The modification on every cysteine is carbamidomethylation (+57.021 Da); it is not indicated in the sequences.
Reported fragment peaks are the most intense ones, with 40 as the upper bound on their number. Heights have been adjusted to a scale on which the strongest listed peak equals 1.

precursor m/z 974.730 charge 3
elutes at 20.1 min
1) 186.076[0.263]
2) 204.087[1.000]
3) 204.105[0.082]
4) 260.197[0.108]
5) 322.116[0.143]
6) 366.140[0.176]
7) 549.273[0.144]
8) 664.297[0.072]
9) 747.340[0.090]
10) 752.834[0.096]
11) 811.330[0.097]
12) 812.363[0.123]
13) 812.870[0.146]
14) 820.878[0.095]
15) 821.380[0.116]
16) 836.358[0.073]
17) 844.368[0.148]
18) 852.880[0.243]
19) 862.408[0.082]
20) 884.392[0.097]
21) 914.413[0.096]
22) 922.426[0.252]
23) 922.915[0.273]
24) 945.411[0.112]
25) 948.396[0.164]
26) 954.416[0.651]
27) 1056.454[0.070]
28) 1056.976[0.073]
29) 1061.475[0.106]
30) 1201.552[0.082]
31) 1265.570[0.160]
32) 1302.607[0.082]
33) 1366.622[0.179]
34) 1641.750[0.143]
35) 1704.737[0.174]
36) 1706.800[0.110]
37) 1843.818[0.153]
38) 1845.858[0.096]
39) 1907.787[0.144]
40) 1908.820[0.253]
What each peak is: y2 +IK = 260.197, y4 +CE = 549.273, y5 +D = 664.297, y6 +M[Oxidation] = 811.330, y7 +H = 948.396, y8 +L = 1061.475, y10 +GF = 1265.570, y11 +T = 1366.622, y6-CH4SO = 747.340, y7-CH4SO = 884.392, b3-NH3 = 322.116, ox HexNAc-H2O = 186.076, ox HexNAc = 204.087, ox HexHexNAc = 366.140, Y0++ = 852.880, Y1++ = 954.416, Y0 = 1704.737
Proposed peptide: SN[Glycan:HexNAc2Hex5]HTGFLHM[Oxidation]DCEIK via the M+1 peak 90%
Mods: an N-glycan of composition HexNAc2Hex5 on N2 and oxidation on M9
Elemental formula: C117H185N23O59S2
Calculated monoisotopic mass: 2920.1624 Da
Explained intensity: 57%
Bond coverage: 8 of 13
Protein match: Inactive rhomboid protein 2 (RHBDF2, Q6PJF5)
Protein positions: 583-596
Species: Homo sapiens

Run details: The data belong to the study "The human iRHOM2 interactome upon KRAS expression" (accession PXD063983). Material from Homo sapiens was analysed. Recorded for this sample: material: cells (anti-HA immunoprecipitate); genotype: HA-iRhom2 wild type; treatment: GFP control; medium: DMEM high glucose with 10% FBS; extract: anti-HA pull-down, on-bead tryptic digest. Cleaved with trypsin. MS/MS on Q Exactive, fragmentation by HCD.